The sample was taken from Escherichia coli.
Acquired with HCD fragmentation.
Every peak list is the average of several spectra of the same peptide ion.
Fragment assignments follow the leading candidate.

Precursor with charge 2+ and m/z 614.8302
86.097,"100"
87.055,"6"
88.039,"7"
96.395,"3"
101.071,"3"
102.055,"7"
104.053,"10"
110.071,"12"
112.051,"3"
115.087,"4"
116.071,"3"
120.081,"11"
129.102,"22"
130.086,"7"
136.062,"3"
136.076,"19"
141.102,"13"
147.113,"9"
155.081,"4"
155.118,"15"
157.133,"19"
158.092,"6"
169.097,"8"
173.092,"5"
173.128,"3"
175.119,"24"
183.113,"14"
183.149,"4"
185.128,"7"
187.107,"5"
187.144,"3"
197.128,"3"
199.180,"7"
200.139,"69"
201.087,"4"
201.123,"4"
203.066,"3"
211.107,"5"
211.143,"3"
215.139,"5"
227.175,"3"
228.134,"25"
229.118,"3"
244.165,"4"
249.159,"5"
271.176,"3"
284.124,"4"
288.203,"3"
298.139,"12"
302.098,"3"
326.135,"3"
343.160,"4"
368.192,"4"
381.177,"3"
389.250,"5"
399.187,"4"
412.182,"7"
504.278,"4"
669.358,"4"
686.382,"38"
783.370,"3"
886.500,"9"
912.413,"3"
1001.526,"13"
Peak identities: y1 +R (175.119); y2 +L (288.203); y3 +T (389.250); y6 +PAE (686.382); y8 +SI (886.500); y9 +D (1001.526); b2 +NI (228.134); b3 +D (343.160); y1-17 (158.092); y2-17 (271.176); y6-17 (669.358); b2-17 (211.107); b3-17 (326.135); b4-18 (412.182); a1 (87.055); a2 (200.139); internal PA-28 (141.102); internal PA (169.097); internal AE-28 (173.092); internal SI-28 (173.128); internal SI-18 (183.113); internal IP-28 (183.149); internal TL-28 (187.144); internal TL-18 (197.128); internal AE (201.087); internal SI (201.123); internal DS (203.066); internal IP (211.143); internal TL (215.139); internal ID (229.118); internal PAE (298.139); internal PAET (399.187); imm L/I (86.097); imm D (88.039); imm E (102.055)
Candidate: NIDSIPAETLR, 0.99
Bond coverage: 6 of 10